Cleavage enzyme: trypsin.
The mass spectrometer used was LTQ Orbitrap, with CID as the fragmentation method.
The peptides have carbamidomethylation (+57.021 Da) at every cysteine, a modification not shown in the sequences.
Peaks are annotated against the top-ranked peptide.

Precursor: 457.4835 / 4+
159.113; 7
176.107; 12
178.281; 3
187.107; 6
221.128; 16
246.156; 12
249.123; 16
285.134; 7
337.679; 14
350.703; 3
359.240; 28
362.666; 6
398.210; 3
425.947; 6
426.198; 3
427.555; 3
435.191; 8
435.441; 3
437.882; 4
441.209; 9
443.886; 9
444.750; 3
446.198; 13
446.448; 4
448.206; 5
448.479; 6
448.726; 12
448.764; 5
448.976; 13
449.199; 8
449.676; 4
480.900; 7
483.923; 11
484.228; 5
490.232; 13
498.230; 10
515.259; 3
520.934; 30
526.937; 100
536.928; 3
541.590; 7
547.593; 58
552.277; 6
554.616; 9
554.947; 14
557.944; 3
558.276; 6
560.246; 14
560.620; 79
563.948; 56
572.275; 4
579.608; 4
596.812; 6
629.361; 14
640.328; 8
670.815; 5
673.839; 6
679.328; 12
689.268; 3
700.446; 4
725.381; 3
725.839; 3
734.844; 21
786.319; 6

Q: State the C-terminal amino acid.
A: Arginine [R].

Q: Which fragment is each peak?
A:
246.156 y(2) +AR
359.240 y(3) +L
596.812 y(10)++
398.210 y(10)+++
640.328 y(11)++ +S
725.381 y(13)++ +AV
483.923 y(13)+++
526.937 y(14)+++ +E
560.620 y(15)+++ +T
249.123 b(2) +FT
449.199 b(4) +EA
670.815 b(12)++
734.844 b(13)++ +Q
490.232 b(13)+++
725.839 b(13)-H2O++
221.128 a(2)
159.113 internal VS-CO
187.107 internal VS

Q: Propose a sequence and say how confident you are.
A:
#1 FTEAVSHRPEEGQLAR, probability 0.99

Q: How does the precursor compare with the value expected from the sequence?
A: The calculated m/z equals 457.4841; accordingly, the error equals -1.2 ppm.

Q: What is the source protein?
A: Rho GTPase-activating protein 31 (Arhgap31, A6X8Z5), residues 115 to 130.